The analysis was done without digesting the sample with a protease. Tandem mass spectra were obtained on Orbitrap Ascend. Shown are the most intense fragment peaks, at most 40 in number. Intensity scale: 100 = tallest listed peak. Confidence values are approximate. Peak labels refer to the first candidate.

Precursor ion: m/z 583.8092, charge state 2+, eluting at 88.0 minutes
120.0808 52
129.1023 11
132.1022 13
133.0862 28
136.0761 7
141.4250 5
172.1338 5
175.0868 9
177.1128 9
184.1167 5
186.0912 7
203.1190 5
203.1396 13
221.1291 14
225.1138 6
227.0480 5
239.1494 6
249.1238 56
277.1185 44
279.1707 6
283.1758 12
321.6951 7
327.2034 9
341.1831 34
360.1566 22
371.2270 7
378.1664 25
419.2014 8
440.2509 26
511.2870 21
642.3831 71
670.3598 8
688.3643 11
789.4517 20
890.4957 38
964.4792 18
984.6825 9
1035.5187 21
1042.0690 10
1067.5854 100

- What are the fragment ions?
  - 642.38: y6
- 249.12: a2
- 120.08: immonium F
- 277.12: b2
- 890.50: y8
- 341.18: int. PDK
- 440.25: int. PDKV
- 378.17: b3
- 360.16: b3-H2O
- 1035.52: b9
- 511.29: int. PDKVA
- 789.45: y7
- 964.48: b8
- 203.14: y2
- 132.10: y1
- 321.70: y6++

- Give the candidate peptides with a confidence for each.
  FETFPDKVAI [99%]